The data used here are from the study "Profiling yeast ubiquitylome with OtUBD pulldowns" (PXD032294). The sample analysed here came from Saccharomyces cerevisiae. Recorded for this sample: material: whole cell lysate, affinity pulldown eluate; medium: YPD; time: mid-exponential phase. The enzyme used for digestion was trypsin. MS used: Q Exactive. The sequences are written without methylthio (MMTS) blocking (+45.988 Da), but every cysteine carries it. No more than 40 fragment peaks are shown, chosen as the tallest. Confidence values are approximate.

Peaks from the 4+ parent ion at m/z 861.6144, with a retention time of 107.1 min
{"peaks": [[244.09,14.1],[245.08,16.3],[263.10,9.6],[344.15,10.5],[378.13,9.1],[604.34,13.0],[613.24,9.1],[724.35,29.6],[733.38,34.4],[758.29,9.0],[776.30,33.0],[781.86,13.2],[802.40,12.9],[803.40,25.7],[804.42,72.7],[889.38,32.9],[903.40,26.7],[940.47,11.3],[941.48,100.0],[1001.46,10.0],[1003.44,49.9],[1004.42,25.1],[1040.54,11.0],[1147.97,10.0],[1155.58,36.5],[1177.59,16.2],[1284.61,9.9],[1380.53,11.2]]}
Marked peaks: 244.09 is int(EN) | 245.08 is int(DE) | 344.15 is int(EDV) | 378.13 is int(FDD) | 604.34 is y5+ | 613.24 is b6+ | 724.35 is y12++ | 733.38 is y6+ | 758.29 is b7-H2O+ | 776.30 is b7+ | 781.86 is y13++ | 804.42 is y7+ | 889.38 is b8+ | 903.40 is y15++ | 941.48 is y8+ | 1003.44 is b9+ | 1040.54 is y9+ | 1155.58 is y10+ | 1284.61 is y11+ | 1380.53 is b12+
Ranked matches: {"AMGDHTYLNFDDEENEDYEDVHAENTTLR": 0.99}
Mods: none | Molecular formula: C144H207N39O58S | Calculated mass: 3442.4168 Da | Intensity explained: 82% | Cleavages seen: 15 of 28 | Protein match: Phospholipid-transporting ATPase accessory subunit CDC50 (CDC50, P25656) | Position in protein: 360-388 | Organism: Saccharomyces cerevisiae | Order taken from the database: A1-T6, F10-D12, N15-E16, N25-R29